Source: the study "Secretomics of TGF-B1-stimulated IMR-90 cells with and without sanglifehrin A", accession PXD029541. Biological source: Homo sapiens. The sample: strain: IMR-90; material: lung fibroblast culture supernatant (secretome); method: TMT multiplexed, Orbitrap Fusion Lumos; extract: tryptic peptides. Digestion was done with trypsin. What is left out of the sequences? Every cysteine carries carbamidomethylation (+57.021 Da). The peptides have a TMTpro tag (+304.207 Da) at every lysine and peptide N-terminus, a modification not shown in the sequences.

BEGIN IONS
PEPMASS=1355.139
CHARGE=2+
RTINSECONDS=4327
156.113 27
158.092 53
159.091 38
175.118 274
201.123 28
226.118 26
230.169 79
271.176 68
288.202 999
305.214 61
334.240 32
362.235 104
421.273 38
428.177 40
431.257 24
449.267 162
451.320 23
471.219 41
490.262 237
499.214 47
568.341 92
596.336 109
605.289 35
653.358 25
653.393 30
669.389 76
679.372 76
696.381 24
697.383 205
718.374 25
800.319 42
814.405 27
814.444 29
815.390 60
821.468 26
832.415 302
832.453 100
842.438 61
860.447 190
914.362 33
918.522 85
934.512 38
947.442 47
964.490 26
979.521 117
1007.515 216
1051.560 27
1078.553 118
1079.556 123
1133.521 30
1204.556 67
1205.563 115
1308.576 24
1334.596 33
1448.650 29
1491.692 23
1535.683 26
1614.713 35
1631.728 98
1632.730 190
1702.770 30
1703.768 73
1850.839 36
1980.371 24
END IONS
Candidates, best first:
1. GSFTYFAPSNEAWDNLDSDIR (0.99)
Formula: C115[13C]7H174N28[15N]2O40
Share of listed intensity explained: 82%
Bonds covered: 16 of 20
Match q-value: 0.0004
From protein: Periostin (POSTN, Q15063)
Protein's organism: Homo sapiens
Order taken from the database: P8-E11, S18-D19
Ion assignments: 158.09 -> y1-NH3, 159.09 -> imm W, 175.12 -> y1, 271.18 -> y2-NH3, 288.20 -> y2, 305.21 -> intact tag, 334.24 -> a1, 362.24 -> b1, 421.27 -> a2, 428.18 -> internal PSNE, 431.26 -> b2-H2O, 449.27 -> b2, 490.26 -> y4, 499.21 -> internal PSNEA, 568.34 -> a3, 596.34 -> b3, 605.29 -> y5, 669.39 -> a4, 679.37 -> b4-H2O, 697.38 -> b4, 718.37 -> y6, 814.41 -> y7-H2O, 815.39 -> y7-NH3, 832.42 -> y7, 832.45 -> a5, 842.44 -> b5-H2O, 860.45 -> b5, 947.44 -> y8, 979.52 -> a6, 1007.52 -> b6, 1078.55 -> b7, 1079.56 -> b7 M+1, 1133.52 -> y9, 1204.56 -> y10, 1614.71 -> y14-NH3, 1631.73 -> y14, 1632.73 -> y14 M+1, 1702.77 -> y15